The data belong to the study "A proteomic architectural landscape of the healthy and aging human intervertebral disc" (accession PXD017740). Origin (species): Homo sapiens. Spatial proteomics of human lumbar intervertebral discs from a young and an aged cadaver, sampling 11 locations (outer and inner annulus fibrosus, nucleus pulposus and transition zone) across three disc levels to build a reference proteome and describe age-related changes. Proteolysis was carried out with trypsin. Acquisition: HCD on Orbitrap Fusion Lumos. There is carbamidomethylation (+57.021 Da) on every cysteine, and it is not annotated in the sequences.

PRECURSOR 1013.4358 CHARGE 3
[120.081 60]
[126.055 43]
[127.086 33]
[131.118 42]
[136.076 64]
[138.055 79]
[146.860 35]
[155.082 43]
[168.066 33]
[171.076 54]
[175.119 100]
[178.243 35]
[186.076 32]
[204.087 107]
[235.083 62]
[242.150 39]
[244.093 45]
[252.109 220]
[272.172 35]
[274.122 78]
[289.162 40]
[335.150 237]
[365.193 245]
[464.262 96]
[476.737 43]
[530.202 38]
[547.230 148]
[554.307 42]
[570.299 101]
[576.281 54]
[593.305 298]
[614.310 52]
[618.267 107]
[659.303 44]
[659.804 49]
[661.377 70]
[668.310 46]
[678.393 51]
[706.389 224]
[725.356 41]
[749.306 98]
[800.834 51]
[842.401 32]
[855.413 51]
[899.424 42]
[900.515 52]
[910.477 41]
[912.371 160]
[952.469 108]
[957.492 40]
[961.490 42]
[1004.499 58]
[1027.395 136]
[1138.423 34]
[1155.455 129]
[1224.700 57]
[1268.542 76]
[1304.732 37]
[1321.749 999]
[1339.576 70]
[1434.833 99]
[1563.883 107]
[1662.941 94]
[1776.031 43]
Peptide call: LCADQECSHPISMAVALQDYMAPDCR
Confidence: 90%
PTMs: only the fixed ones
Mass error: -0.2 ppm
Protein match: Melanoma-derived growth regulatory protein (MIA, Q16674)
Residues: 35-60
Taxon: Homo sapiens
Observed mass: 3037.286 Da
Residues whose order the peaks leave open: L1-C2, A3-A14, P23-D24
Fragment assignments: y2 335.15, y7 912.37, y4 547.23, y8 1027.40, y9 1155.46, y5 618.27, y1 175.12, y6 749.31, b2 274.12, y10 1268.54, y11 1339.58, imm(Y) 136.08, b14²⁺ 800.83, int. AVA 242.15, y4-NH3 530.20, y9-NH3 1138.42
Likely also present: NHLVEIPPNLPSSLVELR (2+), giving b2 252.11, b3 365.19, b4 464.26, b5 593.31, b6 706.39, y8 900.52, y11 1224.70, y12 1321.75, y13 1434.83, y14 1563.88, y15 1662.94, y16 1776.03